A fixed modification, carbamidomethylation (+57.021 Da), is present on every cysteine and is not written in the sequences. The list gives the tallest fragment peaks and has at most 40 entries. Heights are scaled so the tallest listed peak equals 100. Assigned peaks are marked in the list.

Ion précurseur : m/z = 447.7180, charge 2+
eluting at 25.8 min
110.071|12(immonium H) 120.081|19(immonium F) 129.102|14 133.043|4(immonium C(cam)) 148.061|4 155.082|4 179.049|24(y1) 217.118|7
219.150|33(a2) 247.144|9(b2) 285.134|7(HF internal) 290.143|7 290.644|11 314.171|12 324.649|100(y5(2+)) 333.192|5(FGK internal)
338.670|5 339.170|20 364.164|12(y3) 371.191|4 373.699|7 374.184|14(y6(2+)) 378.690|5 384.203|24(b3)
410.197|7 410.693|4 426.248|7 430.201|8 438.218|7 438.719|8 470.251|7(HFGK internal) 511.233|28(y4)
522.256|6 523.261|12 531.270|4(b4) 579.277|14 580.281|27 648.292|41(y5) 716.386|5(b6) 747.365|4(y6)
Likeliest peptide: FVHFGKC
Assignment confidence: firm, 99%
Modifications: only the fixed ones; Share of listed intensity explained: 64%; Measured neutral mass: 893.421 Da

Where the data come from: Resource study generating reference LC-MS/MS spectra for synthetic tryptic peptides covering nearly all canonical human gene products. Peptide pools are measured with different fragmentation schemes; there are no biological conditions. Conditions of this sample: run type: standard. The technique used to fragment the peptides was HCD. The sample consists of synthetic peptides.